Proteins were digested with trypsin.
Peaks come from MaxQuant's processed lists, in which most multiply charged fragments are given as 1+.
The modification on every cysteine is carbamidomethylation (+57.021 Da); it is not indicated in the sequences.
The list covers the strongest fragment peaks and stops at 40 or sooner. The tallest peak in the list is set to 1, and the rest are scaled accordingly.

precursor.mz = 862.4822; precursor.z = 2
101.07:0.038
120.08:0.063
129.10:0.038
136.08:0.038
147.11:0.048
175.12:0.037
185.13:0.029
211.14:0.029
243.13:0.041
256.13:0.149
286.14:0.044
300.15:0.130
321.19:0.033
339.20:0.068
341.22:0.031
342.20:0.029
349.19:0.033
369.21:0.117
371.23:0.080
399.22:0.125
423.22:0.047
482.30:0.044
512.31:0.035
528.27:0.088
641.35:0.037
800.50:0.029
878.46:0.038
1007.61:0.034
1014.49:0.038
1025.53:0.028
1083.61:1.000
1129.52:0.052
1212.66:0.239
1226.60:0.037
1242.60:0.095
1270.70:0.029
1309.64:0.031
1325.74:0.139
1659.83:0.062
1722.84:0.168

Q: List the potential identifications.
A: IADVLEPGETVLQALR
Est. probability: 99%

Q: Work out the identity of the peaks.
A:
m/z 175.12: y1+
m/z 800.50: y7+
m/z 1083.61: y10+
m/z 1212.66: y11+
m/z 1325.74: y12+
m/z 185.13: b2+
m/z 300.15: b3+
m/z 399.22: b4+
m/z 512.31: b5+
m/z 641.35: b6+
m/z 371.23: a4+
m/z 243.13: internal LE
m/z 286.14: internal ADV
m/z 341.22: internal VLQ
m/z 342.20: internal VLE
m/z 101.07: imm(Q)